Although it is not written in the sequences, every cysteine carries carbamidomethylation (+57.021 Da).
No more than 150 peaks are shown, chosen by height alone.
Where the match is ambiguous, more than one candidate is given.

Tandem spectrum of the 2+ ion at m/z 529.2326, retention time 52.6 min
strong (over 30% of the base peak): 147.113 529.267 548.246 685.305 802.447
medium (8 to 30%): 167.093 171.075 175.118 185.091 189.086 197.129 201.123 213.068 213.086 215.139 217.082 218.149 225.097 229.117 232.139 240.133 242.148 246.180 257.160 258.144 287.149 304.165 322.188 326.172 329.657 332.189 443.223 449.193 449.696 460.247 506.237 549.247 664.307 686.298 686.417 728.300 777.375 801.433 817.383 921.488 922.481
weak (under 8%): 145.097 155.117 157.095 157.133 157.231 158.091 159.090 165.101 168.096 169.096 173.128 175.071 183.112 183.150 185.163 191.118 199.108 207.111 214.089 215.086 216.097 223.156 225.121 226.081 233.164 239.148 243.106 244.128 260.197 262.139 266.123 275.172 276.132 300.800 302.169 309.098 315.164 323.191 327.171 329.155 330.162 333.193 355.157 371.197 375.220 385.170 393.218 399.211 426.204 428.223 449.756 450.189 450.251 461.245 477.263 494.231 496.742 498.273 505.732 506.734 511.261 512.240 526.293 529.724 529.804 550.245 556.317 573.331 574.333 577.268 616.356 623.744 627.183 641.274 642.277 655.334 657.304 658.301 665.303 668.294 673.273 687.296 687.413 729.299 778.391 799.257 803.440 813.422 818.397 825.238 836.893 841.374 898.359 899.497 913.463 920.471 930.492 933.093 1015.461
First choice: TDISM[Oxidation]GDFR
Confidence in the match: 90%
Modifications: oxidation on M5
Molecular formula: C43H68N12O17S
Calculated monoisotopic mass: 1056.4546 Da
Mass error: -3.7 ppm
Share of listed intensity explained: 14%
Cleavages seen: 6 of 8
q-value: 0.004
Protein match: Polymeric immunoglobulin receptor (Pigr, P15083)
Taxon: Rattus norvegicus
Measured neutral mass: 1056.451 Da
Residues whose order the peaks leave open: T1-D2, G6-D7
Peak annotations: 217.082 -> b2 | 664.307 -> y6-CH4SO | 175.118 -> y1 | 728.300 -> y6 | 322.188 -> y2 | 189.086 -> a2 | 494.231 -> y4 | 841.374 -> y7 | 158.091 -> y1-NH3 | 577.268 -> y5-CH4SO | 641.274 -> y5 | 729.299 -> y6 isotope | 302.169 -> a3 | 323.191 -> y2 isotope
Looks chimeric with: FREDHPDLIQNAK/3 at m/z 528.27, with 147.113 -> y1 | 218.149 -> y2 | 332.189 -> y3 | 460.247 -> y4 | 548.246 -> b4 | 573.331 -> y5 | 685.305 -> b5 | 686.417 -> y6

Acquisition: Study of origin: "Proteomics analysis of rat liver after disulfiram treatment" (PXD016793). Sample species: Rattus norvegicus. Recorded for this sample: strain: Sprague-Dawley; material: liver; treatment: disulfiram; dose: 100 mg/kg body weight; medium: standard diet; time: 12 weeks. The proteins had been digested by trypsin. Acquisition details: instrument Q Exactive, fragmentation HCD.